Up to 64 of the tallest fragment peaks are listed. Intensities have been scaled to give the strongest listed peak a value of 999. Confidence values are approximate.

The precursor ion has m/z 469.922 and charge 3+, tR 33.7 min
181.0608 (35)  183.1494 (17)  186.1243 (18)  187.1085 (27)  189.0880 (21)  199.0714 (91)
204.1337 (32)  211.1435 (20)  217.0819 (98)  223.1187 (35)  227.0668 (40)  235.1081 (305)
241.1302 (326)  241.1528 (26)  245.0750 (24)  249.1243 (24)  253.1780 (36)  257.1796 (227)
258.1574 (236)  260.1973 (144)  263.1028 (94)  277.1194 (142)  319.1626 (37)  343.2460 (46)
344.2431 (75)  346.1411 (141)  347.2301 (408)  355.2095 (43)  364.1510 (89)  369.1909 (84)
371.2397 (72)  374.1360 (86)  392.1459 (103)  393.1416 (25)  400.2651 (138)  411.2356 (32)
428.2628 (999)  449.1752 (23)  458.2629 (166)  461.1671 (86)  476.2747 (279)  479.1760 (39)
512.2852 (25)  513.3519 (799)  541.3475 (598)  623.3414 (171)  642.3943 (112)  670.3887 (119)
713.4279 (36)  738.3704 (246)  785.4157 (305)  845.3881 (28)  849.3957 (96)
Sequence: TRLGLEDFESLK
Estimated confidence: almost certain
Intensity explained: 87%
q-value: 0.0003
Order taken from the database: T1-R2, L11-K12
Ions assigned: [(186.1243, "b3²⁺"), (189.0880, "ES-CO internal"), (199.0714, "ES-H2O internal"), (217.0819, "ES internal"), (235.1081, "DF-CO internal"), (241.1302, "b2-NH3"), (249.1243, "FE-CO internal"), (258.1574, "b2"), (260.1973, "y2"), (263.1028, "DF internal"), (277.1194, "FE internal"), (343.2460, "a3"), (346.1411, "FES-H2O internal"), (347.2301, "y3"), (364.1510, "FES internal"), (371.2397, "b3"), (374.1360, "EDF-H2O internal"), (392.1459, "EDF internal"), (400.2651, "a4"), (411.2356, "b4-NH3"), (428.2628, "b4"), (458.2629, "y4-H2O"), (476.2747, "y4"), (479.1760, "DFES internal"), (513.3519, "a5"), (541.3475, "b5"), (623.3414, "y5"), (642.3943, "a6"), (670.3887, "b6"), (738.3704, "y6"), (785.4157, "b7"), (849.3957, "y7-H2O")]

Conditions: The origin of the sample is Homo sapiens. The study asks which proteins interact with endogenous CDIN1, a protein mutated in congenital dyserythropoietic anaemia type I, in an erythroid cell line. It also characterises the CDIN1–Codanin-1 complex as an RNA nuclease. Affinity purification mass spectrometry used HUDEP-2 cells with endogenously 3xFLAG-tagged CDIN1, compared against untagged wild-type cells. Proteins were digested with trypsin. Which instrument and fragmentation? Q Exactive and HCD.